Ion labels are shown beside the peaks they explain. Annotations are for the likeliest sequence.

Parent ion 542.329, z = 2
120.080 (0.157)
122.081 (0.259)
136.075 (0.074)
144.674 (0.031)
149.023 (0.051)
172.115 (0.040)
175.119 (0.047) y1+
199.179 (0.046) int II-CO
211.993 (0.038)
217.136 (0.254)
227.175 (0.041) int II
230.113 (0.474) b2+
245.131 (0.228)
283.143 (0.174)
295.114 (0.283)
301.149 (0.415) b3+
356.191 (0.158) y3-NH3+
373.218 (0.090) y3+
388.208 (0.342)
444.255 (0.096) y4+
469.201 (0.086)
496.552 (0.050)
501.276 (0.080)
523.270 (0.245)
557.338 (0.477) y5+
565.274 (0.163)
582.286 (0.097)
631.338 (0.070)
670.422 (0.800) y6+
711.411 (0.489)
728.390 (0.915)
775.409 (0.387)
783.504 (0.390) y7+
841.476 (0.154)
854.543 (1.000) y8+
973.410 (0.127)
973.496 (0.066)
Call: TQAIILAPTR (0.99)
Mods: none
Calculated mass: 1082.6448 Da
Share of listed intensity explained: 45%
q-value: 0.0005
Taxon: Spironucleus salmonicida
Neutral mass: 1082.643 Da

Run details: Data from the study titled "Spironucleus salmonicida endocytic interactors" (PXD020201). Sample organism: Spironucleus salmonicida. Sample details: extract: native anti-HA co-immunoprecipitation eluate. The peptides come from proteins digested with trypsin. Measured on Orbitrap Fusion Lumos.